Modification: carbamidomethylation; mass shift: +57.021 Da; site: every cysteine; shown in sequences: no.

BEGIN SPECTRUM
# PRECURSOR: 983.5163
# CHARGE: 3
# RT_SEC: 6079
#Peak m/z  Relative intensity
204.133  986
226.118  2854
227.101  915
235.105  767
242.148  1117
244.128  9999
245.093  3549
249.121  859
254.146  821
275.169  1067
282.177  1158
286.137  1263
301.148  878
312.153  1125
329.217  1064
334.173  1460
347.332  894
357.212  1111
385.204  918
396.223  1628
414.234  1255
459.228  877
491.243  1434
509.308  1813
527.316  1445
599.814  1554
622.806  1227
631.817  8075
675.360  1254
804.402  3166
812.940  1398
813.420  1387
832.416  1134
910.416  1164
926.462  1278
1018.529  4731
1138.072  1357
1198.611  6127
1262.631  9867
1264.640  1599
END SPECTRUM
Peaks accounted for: y2 at 204.133, b3-H2O at 226.118, internal AIG at 242.148, b3 at 244.128, internal PM[Oxidation] at 245.093, internal TF at 249.121, y3 at 275.169, a4 at 329.217, b4 at 357.212, b5-H2O at 396.223, b5 at 414.234, internal PM[Oxidation]TI at 459.228, y5 at 491.243, b6-H2O at 509.308, b6 at 527.316, y12-CH4SO++ at 599.814, y12-H2O++ at 622.806, y12++ at 631.817, y7 at 675.360, y8 at 804.402, y10 at 1018.529, y12 at 1262.631, b25-NH3++ at 1264.640
Likeliest peptide: TAAIGLLDSKPQTFGSVPM[Oxidation]TIEAISEAGK
ID confidence: fairly confident, 90%
Lower-ranked matches: none in contention
Elemental formula: C129H214N32O44S
Calculated monoisotopic mass: 2947.5212 Da
Intensity explained: 72%
Protein's organism: Phaeocystis antarctica
Observed mass: 2947.527 Da
Order not fixed by the main ion series: T1-A3, L7-V17, P18-M19, T20-I21, A23-I24, S25-E26, G28-K29

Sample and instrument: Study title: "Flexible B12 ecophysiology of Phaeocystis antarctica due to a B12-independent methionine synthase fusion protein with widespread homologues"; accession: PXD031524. Derived from Phaeocystis antarctica. Protease: trypsin. Instrument | Q Exactive.